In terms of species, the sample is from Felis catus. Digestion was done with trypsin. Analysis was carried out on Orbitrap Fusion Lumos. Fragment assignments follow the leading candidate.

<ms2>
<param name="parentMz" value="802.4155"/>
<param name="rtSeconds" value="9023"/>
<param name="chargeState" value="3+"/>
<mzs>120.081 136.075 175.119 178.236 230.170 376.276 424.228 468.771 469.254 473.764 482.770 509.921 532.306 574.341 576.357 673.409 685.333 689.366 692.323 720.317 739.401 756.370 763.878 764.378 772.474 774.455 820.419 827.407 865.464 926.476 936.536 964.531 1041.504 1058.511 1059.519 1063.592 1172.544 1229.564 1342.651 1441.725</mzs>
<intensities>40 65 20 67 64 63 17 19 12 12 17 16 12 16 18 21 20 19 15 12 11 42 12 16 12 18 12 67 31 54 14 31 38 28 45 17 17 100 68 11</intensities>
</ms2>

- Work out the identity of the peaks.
  imm(F) (120.08) | imm(Y) (136.08) | y1 (175.12) | cleaved tag (230.17) | b6-H2O++ (424.23) | y3 (469.25) | b7-H2O++ (473.76) | b7++ (482.77) | b8++ (532.31) | int(TDK[TMT6plex]) (574.34) | int(TDK[TMT6plex]V) (673.41) | y5 (685.33) | y6 (756.37) | y7 (827.41) | b6 (865.46) | y8 (926.48) | a7 (936.54) | b7 (964.53) | y9 (1041.50) | b8 (1063.59) | y10 (1172.54) | y11 (1229.56) | y12 (1342.65) | y13 (1441.73)

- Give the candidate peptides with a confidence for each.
  AGYTDK[TMT6plex]VVIGMDVAASEFFR
Confidence: 0.99

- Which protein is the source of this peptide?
  phosphopyruvate hydratase (ENO1, A0ABI8AHC4), residues 234 to 253.

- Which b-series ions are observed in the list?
  b6, b7 and b8.

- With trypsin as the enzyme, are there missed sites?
  No cut occurred after K6, so the count is 1.